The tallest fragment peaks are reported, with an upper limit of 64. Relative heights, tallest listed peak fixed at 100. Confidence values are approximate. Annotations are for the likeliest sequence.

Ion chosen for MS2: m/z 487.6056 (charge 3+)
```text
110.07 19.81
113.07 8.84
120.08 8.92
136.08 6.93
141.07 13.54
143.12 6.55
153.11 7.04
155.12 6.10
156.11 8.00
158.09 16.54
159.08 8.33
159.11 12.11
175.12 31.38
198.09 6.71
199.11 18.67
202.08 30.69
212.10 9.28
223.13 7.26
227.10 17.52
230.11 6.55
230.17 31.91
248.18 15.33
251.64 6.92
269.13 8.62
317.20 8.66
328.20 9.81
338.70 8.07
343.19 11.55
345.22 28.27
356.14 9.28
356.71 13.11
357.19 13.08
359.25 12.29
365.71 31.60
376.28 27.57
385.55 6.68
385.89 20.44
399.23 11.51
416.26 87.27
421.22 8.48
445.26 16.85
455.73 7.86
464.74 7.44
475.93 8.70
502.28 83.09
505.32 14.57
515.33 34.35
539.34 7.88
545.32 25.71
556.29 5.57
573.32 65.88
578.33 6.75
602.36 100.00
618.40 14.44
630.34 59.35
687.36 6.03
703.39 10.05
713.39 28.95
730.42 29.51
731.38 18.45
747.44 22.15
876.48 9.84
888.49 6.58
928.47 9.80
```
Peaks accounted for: 602.36: y6; 416.26: y4; 502.28: b3; 573.32: b4; 630.34: b5; 515.33: y5; 230.17: intact tag; 175.12: y1; 730.42: y7; 345.22: y3; 545.32: a4; 731.38: b6; 445.26: b2; 158.09: y1-NH3; 141.07: internal GT-H2O; 356.71: y7-H2O(2+); 399.23: y4-NH3; 703.39: a6; 328.20: y3-NH3; 928.47: b8-H2O; 212.10: internal TQ-H2O; 317.20: b1; 159.08: internal GT; 888.49: y9; 230.11: internal TQ; 556.29: b4-NH3
Top hit: (tmt)-SQGAGTQSVAGIR
Confidence: 99%
Mods: a TMT 6/10/11-plex tag on the N-terminus
Calculated monoisotopic mass: 1459.7946 Da
Mass error: +0.3 ppm
Explained intensity: 61%
Cleavages seen: 11 of 12
Precursor neutral mass: 1459.795 Da
Order taken from the database: G11-I12

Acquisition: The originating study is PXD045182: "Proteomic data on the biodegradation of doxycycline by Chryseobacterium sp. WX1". Taxonomy: Chryseobacterium sp. P567. The sample: strain: WX1; material: cells; time: 24 h; medium: doxycycline degradation medium. The protease used was trypsin. The measurements used Orbitrap Exploris 480 as the mass spectrometer and HCD for fragmentation.